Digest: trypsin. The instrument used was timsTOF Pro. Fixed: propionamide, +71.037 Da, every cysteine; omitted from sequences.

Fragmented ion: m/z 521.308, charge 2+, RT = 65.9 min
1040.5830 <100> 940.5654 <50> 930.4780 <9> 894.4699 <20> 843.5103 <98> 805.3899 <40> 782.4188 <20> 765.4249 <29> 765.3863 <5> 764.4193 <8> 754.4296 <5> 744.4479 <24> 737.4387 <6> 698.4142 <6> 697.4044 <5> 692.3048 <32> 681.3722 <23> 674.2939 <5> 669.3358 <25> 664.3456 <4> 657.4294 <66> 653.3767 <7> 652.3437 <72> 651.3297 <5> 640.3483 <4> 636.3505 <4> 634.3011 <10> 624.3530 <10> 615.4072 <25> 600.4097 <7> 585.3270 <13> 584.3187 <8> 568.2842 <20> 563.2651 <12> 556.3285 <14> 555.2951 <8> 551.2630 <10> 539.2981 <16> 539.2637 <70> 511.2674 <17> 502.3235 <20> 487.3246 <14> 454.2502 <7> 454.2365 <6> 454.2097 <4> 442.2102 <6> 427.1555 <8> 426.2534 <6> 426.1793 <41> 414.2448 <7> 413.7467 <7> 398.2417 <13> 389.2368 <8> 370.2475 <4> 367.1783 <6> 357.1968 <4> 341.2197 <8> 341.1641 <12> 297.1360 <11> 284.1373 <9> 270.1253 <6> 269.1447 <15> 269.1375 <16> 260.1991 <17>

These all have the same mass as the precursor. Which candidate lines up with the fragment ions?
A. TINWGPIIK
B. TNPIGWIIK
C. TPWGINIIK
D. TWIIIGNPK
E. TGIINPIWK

The answer is C.

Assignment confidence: 0.99
Ions assigned: y2 260.20, internal-PWG 341.16, internal-INI 341.22, a3 357.20, b3-H2O 367.18, internal-GINI 398.24, y7-NH3++ 413.75, y7-NH3++ iso1 414.24, b4 442.21, y4 487.32, b5 555.30, y5 600.41, b6-H2O 651.33, y6 657.43, b6 669.34, internal-PWGINI 681.37, a7 754.43, b7-H2O 764.42, b7-NH3 765.39, b7 782.42, y7 843.51, y8 940.57